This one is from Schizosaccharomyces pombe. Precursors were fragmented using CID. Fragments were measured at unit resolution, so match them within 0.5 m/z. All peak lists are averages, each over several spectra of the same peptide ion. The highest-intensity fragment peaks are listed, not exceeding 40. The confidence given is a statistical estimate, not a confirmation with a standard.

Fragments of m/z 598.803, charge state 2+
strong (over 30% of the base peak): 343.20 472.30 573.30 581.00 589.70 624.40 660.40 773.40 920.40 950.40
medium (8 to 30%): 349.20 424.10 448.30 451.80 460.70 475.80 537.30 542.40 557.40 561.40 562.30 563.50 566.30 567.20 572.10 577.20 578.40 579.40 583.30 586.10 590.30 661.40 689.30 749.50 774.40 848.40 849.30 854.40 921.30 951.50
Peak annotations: y(3) = 343.20, y(4) = 472.30, y(5) = 573.30, y(6) = 660.40, y(7) = 773.40, y(8) = 920.40, y(8)^2 = 460.70, y(9)^2 = 542.40, b(3) = 424.10, b(4) = 537.30, b(5) = 624.40, b(7) = 854.40, precursor-H2O^2 = 589.70, y(6)+i = 661.40, y(7)+i = 774.40, y(8)+i = 921.30
Possible sequences:
1. LYM(+15.99)LSTEPAR: 99%
Formula: C52H85N13O17S; Intensity explained: 57%; Protein: Chromatin structure-remodeling complex subunit rsc7 (rsc7, O94522); Position in protein: 124-133; Order taken from the database: P8-R10